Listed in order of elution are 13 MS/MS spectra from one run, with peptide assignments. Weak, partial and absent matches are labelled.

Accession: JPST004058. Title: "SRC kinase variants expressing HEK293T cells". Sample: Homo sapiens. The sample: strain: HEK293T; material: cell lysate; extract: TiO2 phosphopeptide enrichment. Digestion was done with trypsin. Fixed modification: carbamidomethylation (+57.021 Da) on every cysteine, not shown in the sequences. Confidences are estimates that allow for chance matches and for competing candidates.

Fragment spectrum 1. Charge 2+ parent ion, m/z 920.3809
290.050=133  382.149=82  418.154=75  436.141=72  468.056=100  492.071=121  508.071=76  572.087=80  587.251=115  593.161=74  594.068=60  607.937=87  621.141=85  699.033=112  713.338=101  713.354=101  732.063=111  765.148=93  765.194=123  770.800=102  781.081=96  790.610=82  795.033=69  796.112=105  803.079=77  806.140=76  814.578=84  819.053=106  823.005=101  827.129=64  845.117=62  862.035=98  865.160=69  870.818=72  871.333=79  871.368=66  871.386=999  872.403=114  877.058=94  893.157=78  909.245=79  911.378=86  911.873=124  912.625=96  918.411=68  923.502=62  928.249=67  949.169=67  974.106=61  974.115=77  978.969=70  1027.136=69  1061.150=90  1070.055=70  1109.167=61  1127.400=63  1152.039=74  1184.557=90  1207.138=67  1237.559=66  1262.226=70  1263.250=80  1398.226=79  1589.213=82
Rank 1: DSQSAS[Phospho]GEERPPEADGK
Probability correct: 35%
Close rivals: DS[Phospho]QSASGEERPPEADGK (confidence 10%); DSQS[Phospho]ASGEERPPEADGK (confidence 10%)
Too few site-determining ions to place the modification firmly.
Ion assignments (top candidate): [(713.354, "y7+"), (1184.557, "y11+"), (418.154, "b4+"), (1127.400, "b10+"), (871.386, "p-H3PO4++"), (911.378, "p-H2O++"), (911.873, "p-NH3++")]

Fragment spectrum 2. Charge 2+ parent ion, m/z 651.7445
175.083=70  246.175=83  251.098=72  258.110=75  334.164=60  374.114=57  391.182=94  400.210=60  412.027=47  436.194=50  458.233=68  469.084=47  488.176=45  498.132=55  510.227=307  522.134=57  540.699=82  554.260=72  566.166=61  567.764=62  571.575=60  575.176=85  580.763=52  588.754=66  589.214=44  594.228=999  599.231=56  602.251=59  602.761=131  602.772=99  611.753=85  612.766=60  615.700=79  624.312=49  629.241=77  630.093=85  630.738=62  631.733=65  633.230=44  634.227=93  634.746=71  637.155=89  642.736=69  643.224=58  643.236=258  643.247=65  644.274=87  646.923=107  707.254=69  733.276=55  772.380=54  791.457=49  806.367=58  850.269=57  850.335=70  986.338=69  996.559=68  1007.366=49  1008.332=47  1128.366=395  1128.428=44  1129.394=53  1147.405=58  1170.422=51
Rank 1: DYY[Phospho]DRGYDR
Probability correct: 85%
Close rivals: DY[Phospho]YDRGYDR (confidence 10%)
Too few site-determining ions to place the modification firmly.
Calculated mass: 1301.4714 Da | Bond coverage: 6 of 8 | Species: Homo sapiens
Ion assignments (top candidate): [(510.227, "y4+"), (391.182, "y6++"), (594.228, "y8++"), (522.134, "b3+"), (637.155, "b4+"), (850.269, "b6+"), (1128.366, "b8+"), (1007.366, "y7-NH3+"), (1170.422, "y8-NH3+"), (251.098, "a2+"), (602.761, "p-H3PO4++"), (642.736, "p-H2O++"), (643.224, "p-NH3++")]

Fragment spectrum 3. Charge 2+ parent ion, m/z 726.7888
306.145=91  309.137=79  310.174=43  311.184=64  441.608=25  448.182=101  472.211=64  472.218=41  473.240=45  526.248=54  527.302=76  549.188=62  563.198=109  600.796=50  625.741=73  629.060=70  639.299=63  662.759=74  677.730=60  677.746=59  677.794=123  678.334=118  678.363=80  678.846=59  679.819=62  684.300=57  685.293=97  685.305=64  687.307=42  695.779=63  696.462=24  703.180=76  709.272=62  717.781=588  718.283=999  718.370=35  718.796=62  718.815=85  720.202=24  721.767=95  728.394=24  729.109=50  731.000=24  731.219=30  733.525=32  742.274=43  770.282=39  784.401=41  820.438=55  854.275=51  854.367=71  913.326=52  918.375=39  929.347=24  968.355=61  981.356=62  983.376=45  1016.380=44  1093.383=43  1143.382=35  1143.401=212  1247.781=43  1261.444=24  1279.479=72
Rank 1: EGREPDY[Phospho]SEYK
Probability correct: 90%
Calculated mass: 1451.5606 Da | Bond coverage: 4 of 10 | Species: Homo sapiens
Ion assignments: [(310.174, "y2+"), (526.248, "y4+"), (981.356, "y7+"), (472.218, "b4+"), (684.300, "b6+"), (1143.401, "b9+"), (1093.383, "y8-NH3+"), (563.198, "b9-H2O++"), (677.794, "p-H3PO4++"), (717.781, "p-H2O++"), (718.283, "p-NH3++")]

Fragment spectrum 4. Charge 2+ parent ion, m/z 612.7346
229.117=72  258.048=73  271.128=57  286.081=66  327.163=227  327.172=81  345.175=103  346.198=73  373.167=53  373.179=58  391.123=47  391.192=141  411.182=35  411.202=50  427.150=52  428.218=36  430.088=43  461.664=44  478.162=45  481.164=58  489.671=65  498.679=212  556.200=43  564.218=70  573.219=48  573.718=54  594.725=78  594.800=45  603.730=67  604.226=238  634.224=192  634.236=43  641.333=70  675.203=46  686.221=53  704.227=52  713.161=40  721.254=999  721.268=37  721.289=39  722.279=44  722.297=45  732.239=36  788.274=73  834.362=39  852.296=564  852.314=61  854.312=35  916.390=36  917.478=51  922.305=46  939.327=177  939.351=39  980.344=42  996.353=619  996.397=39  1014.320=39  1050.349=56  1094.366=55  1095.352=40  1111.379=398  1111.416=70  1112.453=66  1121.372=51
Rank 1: LDGSMSY[Phospho]SER
Probability correct: 99%
Calculated mass: 1223.4530 Da | Bond coverage: 8 of 9 | Species: Homo sapiens
Ion assignments: [(391.192, "y3+"), (634.224, "y4+"), (721.254, "y5+"), (852.296, "y6+"), (939.327, "y7+"), (996.353, "y8+"), (498.679, "y8++"), (1111.379, "y9+"), (556.200, "y9++"), (229.117, "b2+"), (373.167, "b4+"), (1050.349, "b9+"), (373.179, "y3-H2O+"), (704.227, "y5-NH3+"), (922.305, "y7-NH3+"), (489.671, "y8-H2O++"), (1094.366, "y9-NH3+"), (345.175, "a4+"), (603.730, "p-H2O++"), (604.226, "p-NH3++")]

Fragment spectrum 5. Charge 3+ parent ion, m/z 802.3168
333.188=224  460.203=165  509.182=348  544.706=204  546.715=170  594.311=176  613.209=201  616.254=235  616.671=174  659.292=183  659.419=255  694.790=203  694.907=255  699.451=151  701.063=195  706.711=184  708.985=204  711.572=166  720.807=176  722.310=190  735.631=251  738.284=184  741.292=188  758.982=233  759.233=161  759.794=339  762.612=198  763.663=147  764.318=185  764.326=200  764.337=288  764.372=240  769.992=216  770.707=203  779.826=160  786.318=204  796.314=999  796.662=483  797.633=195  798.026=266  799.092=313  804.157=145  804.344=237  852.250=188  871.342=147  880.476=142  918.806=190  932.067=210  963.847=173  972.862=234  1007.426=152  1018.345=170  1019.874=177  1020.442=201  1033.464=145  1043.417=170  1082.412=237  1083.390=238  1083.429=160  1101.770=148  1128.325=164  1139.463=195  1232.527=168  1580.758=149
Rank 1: QLQECRDEEEAS[Phospho]QEEMASR
Probability correct: 90%
Calculated mass: 2403.9308 Da | Bond coverage: 7 of 18 | Species: Homo sapiens
Ion assignments: [(333.188, "y3+"), (722.310, "y6+"), (509.182, "y8++"), (544.706, "y9++"), (738.284, "y12++"), (1082.412, "y17++"), (659.292, "b5+"), (694.790, "b11++"), (460.203, "y8-H3PO4++"), (796.314, "p-H2O+++")]

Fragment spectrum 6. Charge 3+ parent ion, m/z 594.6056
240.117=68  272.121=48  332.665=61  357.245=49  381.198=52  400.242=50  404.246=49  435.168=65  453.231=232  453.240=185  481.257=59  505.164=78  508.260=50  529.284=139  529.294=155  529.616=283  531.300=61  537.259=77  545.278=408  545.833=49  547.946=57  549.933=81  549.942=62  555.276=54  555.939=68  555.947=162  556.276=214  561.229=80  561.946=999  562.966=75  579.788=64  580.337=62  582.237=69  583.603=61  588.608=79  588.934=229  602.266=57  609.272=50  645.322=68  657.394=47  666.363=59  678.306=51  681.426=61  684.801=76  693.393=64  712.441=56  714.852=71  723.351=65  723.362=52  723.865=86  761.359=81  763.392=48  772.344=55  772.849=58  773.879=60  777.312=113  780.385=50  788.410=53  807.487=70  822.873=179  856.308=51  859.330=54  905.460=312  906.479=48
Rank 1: HTTSVS[Phospho]PSPAGRS[Phospho]PLK
Probability correct: 75%
Close rivals: HTTSVSPS[Phospho]PAGRS[Phospho]PLK (confidence 10%)
Too few site-determining ions to place the modification firmly.
Species: Homo sapiens
Ion assignments (top candidate): [(357.245, "y3+"), (905.460, "y8+"), (453.231, "y8++"), (545.278, "y10++"), (678.306, "y12++"), (772.344, "y14++"), (822.873, "y15++"), (807.487, "y8-H3PO4+"), (404.246, "y8-H3PO4++"), (579.788, "y11-H3PO4++"), (723.362, "y14-H3PO4++"), (773.879, "y15-H3PO4++"), (508.260, "b5-H2O+"), (859.330, "b8-H2O+"), (561.946, "p-H3PO4+++"), (588.608, "p-H2O+++"), (588.934, "p-NH3+++"), (723.865, "y14-H3PO4++ isotope"), (772.849, "y14++ isotope")]

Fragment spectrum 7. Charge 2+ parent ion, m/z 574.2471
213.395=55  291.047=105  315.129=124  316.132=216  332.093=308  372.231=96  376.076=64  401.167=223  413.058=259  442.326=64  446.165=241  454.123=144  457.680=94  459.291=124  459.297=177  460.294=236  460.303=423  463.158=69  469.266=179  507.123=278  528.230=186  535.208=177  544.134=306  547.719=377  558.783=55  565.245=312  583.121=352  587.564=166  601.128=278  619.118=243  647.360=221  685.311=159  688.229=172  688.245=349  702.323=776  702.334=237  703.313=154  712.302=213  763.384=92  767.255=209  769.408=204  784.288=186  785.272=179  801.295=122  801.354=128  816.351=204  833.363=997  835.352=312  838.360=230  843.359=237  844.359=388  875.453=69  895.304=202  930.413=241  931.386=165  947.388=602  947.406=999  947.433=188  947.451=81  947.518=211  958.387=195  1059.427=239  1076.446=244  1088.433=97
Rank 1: AENMY[Phospho]AQIK
Probability correct: 99%
Calculated mass: 1146.4781 Da | Bond coverage: 5 of 8 | Species: Homo sapiens
Ion assignments: [(459.291, "y4+"), (702.323, "y5+"), (833.363, "y6+"), (947.406, "y7+"), (1076.446, "y8+"), (315.129, "b3+"), (446.165, "b4+"), (1059.427, "y8-NH3+"), (565.245, "p-H2O++")]

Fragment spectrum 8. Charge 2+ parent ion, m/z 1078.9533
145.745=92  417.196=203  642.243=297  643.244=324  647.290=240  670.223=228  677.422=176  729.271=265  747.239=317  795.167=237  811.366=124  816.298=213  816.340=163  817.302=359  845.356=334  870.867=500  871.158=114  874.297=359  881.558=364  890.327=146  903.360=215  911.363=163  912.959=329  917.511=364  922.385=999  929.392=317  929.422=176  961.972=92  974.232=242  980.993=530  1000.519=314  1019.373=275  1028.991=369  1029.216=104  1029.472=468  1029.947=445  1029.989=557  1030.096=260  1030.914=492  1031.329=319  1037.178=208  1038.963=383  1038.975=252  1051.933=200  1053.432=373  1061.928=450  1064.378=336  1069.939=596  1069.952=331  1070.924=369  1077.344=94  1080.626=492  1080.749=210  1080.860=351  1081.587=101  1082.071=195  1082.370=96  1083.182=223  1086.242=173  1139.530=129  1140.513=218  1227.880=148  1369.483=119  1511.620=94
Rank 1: LSDTTEY[Phospho]QPILSSY[Phospho]SHR
Probability correct: 98%
Calculated mass: 2155.8864 Da | Bond coverage: 8 of 16 | Species: Homo sapiens
Ion assignments: [(642.243, "y4+"), (729.271, "y5+"), (816.298, "y6+"), (929.392, "y7+"), (1139.530, "y9+"), (870.867, "y13++"), (417.196, "b4+"), (647.290, "b6+"), (890.327, "b7+"), (911.363, "y7-H2O+"), (1029.947, "p-H3PO4++"), (1069.939, "p-H2O++")]

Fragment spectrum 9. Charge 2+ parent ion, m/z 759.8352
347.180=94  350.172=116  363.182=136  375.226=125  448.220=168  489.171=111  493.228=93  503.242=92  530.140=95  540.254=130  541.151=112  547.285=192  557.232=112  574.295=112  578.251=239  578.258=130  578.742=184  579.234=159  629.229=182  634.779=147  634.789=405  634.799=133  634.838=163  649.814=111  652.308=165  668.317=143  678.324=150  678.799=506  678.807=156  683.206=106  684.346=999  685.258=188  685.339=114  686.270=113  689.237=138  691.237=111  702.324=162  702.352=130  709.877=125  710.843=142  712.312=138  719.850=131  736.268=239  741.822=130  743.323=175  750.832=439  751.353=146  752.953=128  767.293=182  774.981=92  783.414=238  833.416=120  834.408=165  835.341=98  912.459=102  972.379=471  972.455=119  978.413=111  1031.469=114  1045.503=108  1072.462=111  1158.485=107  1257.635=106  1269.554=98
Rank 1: YSLY[Phospho]EVHVSGER
Probability correct: 99%
Calculated mass: 1517.6552 Da | Bond coverage: 8 of 11 | Species: Homo sapiens
Ion assignments: [(448.220, "y4+"), (547.285, "y5+"), (684.346, "y6+"), (783.414, "y7+"), (912.459, "y8+"), (578.251, "y9++"), (634.789, "y10++"), (736.268, "b5+"), (835.341, "b6+"), (972.379, "b7+"), (1158.485, "b9+"), (710.843, "p-H3PO4++"), (750.832, "p-H2O++")]

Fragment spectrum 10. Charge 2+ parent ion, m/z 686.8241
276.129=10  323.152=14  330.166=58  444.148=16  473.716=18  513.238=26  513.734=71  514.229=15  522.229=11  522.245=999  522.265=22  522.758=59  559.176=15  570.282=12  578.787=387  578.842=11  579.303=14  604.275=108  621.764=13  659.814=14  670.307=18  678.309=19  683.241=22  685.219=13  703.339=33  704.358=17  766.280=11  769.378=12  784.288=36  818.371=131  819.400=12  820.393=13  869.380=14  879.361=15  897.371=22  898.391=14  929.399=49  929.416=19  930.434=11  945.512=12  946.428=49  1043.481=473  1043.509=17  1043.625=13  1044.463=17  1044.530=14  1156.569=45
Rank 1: SELPQDVY[Phospho]TIK
Probability correct: 98%
Calculated mass: 1371.6323 Da | Bond coverage: 6 of 10 | Species: Homo sapiens
Ion assignments: [(604.275, "y4+"), (703.339, "y5+"), (818.371, "y6+"), (946.428, "y7+"), (473.716, "y7++"), (1043.481, "y8+"), (522.245, "y8++"), (1156.569, "y9+"), (578.787, "y9++"), (330.166, "b3+"), (670.307, "b6+"), (769.378, "b7+"), (929.399, "y7-NH3+"), (513.238, "y8-H2O++"), (513.734, "y8-NH3++"), (678.309, "p-NH3++"), (559.176, "int. DVY[Phospho]T"), (683.241, "int. PQDVY[Phospho]"), (784.288, "int. PQDVY[Phospho]T")]

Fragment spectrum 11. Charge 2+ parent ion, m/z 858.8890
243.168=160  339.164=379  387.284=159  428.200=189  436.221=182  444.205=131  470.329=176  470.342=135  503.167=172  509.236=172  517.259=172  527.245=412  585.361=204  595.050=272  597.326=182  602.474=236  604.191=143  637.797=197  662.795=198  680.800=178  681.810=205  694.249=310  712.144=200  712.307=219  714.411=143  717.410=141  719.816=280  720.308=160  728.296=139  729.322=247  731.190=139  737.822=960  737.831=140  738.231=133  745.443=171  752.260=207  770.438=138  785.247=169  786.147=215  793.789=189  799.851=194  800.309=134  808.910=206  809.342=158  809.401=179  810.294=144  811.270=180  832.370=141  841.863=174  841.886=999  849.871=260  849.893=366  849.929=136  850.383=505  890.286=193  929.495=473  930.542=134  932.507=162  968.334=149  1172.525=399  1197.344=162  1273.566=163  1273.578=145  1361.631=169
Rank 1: ELNSTY[Phospho]SEQDPLLK
Probability correct: 98%
Calculated mass: 1715.7655 Da | Bond coverage: 7 of 13 | Species: Homo sapiens
Ion assignments: [(470.329, "y4+"), (585.361, "y5+"), (929.495, "y8+"), (1172.525, "y9+"), (1273.566, "y10+"), (680.800, "y11++"), (737.831, "y12++"), (444.205, "b4+"), (243.168, "y2-NH3+"), (729.322, "y12-NH3++"), (339.164, "b3-H2O+"), (527.245, "b5-H2O+"), (849.893, "p-H2O++"), (850.383, "p-NH3++")]

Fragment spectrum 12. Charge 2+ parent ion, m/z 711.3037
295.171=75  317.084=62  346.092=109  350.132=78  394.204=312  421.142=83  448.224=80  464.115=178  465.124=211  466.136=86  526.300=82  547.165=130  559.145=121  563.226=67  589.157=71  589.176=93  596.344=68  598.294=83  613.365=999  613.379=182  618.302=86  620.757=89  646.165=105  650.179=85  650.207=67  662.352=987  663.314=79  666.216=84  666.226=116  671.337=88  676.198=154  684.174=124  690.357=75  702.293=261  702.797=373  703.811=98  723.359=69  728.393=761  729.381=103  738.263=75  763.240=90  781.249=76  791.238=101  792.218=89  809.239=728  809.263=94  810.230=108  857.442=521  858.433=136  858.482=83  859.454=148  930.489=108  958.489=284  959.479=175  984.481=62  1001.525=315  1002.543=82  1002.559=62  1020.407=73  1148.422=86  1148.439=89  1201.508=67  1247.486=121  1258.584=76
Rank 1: Y[Phospho]GYTEDPLEVR
Probability correct: 60%
Close rivals: YGY[Phospho]TEDPLEVR (confidence 40%)
Too few site-determining ions to place the modification firmly.
Species: Homo sapiens
Ion assignments (top candidate): [(613.365, "y5+"), (728.393, "y6+"), (857.442, "y7+"), (958.489, "y8+"), (464.115, "b3+"), (809.239, "b6+"), (1148.422, "b9+"), (1247.486, "b10+"), (596.344, "y5-NH3+"), (547.165, "b4-H2O+"), (676.198, "b5-H2O+"), (791.238, "b6-H2O+"), (781.249, "a6+"), (702.293, "p-H2O++"), (702.797, "p-NH3++")]

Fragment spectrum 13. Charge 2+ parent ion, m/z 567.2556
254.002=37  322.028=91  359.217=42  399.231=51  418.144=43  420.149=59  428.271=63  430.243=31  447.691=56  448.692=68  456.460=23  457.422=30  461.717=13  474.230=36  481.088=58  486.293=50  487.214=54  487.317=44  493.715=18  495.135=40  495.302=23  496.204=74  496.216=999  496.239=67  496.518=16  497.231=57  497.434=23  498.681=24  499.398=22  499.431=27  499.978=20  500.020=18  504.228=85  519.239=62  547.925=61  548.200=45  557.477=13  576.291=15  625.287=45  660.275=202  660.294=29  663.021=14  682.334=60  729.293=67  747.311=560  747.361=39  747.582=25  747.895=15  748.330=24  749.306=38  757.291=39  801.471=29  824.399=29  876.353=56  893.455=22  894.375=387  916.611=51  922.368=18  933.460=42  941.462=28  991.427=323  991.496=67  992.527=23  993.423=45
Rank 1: AAPFSLEY[Phospho]R
Probability correct: 99%
Calculated mass: 1132.4954 Da | Bond coverage: 5 of 8 | Species: Homo sapiens
Ion assignments: [(418.144, "y2+"), (660.275, "y4+"), (747.311, "y5+"), (894.375, "y6+"), (447.691, "y6++"), (991.427, "y7+"), (496.216, "y7++"), (474.230, "b5+"), (729.293, "y5-H2O+"), (487.214, "y7-H2O++")]